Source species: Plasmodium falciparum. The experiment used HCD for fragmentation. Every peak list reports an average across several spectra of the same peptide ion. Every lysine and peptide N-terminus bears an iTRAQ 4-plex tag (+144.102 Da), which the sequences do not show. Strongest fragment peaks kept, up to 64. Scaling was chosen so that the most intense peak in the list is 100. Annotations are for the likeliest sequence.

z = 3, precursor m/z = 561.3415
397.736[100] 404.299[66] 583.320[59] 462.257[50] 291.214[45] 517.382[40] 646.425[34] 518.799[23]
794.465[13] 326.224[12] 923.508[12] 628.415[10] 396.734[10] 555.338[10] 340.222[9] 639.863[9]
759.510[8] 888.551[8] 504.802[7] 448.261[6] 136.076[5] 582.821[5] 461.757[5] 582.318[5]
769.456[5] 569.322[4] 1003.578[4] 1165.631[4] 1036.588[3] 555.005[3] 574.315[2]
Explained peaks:
y1 291.21
y2 404.30
y3 517.38
y4 646.43
y5 759.51
y6 888.55
y7 1003.58
b3++ 340.22
b4 794.47
b4++ 397.74
b5 923.51
b5++ 462.26
b6 1036.59
b6++ 518.80
b7 1165.63
b7++ 583.32
b8++ 639.86
y4-H2O 628.42
b7-H2O++ 574.32
parent-H2O+++ 555.34
Imm-Y 136.08
Rank 1: KYVDELEILK
Reliability: 99%
Mods: only the fixed ones
Formula: C70[13C]9H132N15[15N]3O21
Intensity explained: 89%
Bonds covered: 7 of 9
Stretches of unproven order: K1-V3